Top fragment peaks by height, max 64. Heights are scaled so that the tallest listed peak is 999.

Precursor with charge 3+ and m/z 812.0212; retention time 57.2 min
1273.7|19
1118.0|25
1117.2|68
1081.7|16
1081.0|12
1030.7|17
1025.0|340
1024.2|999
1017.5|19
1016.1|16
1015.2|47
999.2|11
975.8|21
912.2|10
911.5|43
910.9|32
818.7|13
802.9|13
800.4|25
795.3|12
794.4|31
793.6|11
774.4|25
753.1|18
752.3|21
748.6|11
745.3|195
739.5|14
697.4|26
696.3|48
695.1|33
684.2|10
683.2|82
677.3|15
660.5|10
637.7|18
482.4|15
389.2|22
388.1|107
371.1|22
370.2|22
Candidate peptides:
1. NSWPEWMDN(+0.98)GADGTGYGIGLHR, 0.85
Mods: deamidation on N9 | Theoretical neutral mass: 2433.0444 Da | Mass error: -1.1 ppm | Share of listed intensity explained: 68% | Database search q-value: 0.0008 | Protein: Uncharacterized protein (Tb11.01.1600, Q383U6) | Neutral mass: 2433.042 Da | Order not fixed by the main ion series: N9-R22
Identified fragments:
1273.7|19 unassigned
1118.0|25 unassigned
1117.2|68 y20^2+
1081.7|16 unassigned
1081.0|12 unassigned
1030.7|17 unassigned
1025.0|340 unassigned
1024.2|999 y19^2+
1017.5|19 unassigned
1016.1|16 unassigned
1015.2|47 y19-H2O^2+
999.2|11 unassigned
975.8|21 y18^2+
912.2|10 unassigned
911.5|43 unassigned
910.9|32 y17^2+
818.7|13 unassigned
802.9|13 unassigned
800.4|25 b6
795.3|12 unassigned
794.4|31 unassigned
793.6|11 unassigned
774.4|25 y21^3+
753.1|18 unassigned
752.3|21 y15^2+
748.6|11 unassigned
745.3|195 y20^3+
739.5|14 unassigned
697.4|26 unassigned
696.3|48 unassigned
695.1|33 y14^2+
684.2|10 unassigned
683.2|82 y19^3+
677.3|15 unassigned
660.5|10 unassigned
637.7|18 unassigned
482.4|15 unassigned
389.2|22 b3 M+1
388.1|107 b3
371.1|22 b3-NH3
370.2|22 b3-H2O

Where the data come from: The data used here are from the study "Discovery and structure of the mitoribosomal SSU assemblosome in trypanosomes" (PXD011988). This sample is of Trypanosoma brucei brucei TREU927 origin. The sample: strain: TREU927; material: affinity-purified mitoribosomal small subunit assembly intermediate. The proteins were cleaved with trypsin. The data come from LTQ Orbitrap Elite. Expect fragment mass errors of up to 0.5 m/z.